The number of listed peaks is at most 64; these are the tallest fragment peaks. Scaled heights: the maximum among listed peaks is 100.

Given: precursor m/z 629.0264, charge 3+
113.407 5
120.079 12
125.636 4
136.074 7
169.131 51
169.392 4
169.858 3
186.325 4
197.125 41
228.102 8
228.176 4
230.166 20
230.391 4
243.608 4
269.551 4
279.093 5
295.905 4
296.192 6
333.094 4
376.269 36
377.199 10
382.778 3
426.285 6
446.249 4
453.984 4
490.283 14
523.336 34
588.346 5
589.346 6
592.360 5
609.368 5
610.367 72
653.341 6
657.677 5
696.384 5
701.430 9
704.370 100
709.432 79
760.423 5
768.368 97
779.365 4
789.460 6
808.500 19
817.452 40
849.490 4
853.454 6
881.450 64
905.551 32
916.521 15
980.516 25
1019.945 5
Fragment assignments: y1+ +K[TMT6plex] = 376.269, y2+ +F = 523.336, y3+ +S = 610.367, y4+ +V = 709.432, y5+ +V = 808.500, y6+ +P = 905.551, b1+ +[TMT6plex]-M[Oxidation] = 377.199, b2+ +L = 490.283, b3+ +Y = 653.341, b4+ +D = 768.368, b5+ +I = 881.450, b6+ +V = 980.516, y3-H2O+ = 592.360, b2-CH4SO+ = 426.285, b3-CH4SO+ = 589.346, b4-CH4SO+ = 704.370, b5-CH4SO+ = 817.452, b6-CH4SO+ = 916.521, a5+ = 853.454, int. VP-CO = 169.131, int. VP = 197.125, int. YD = 279.093, int. VPV = 296.192, immonium F = 120.079, immonium Y = 136.074, tag ion = 230.166
Likeliest peptide: [TMT6plex]-M[Oxidation]LYDIVPVVSFK[TMT6plex]
Probability: 0.99
Modifications: a TMT 6/10/11-plex tag on the N-terminus, oxidation on M1 and a TMT 6/10/11-plex tag on K12 | Precursor mass error: -13.9 ppm | Intensity explained: 88% | Backbone bonds with an ion: 11 of 11 | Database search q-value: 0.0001 | Protein's organism: Mus musculus | Order not shown by the fragments: none

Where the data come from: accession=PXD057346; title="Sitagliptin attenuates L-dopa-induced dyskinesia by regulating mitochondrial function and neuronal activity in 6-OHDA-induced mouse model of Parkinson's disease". The sample analysed here came from Mus musculus. Recorded for this sample: run type: fraction series; material: striatum; mixed conditions: vehicle + L-dopa and sitagliptin + L-dopa; fraction: fraction 01. Enzymatic digestion was performed using trypsin. MS/MS on Orbitrap Exploris 240, fragmentation by HCD.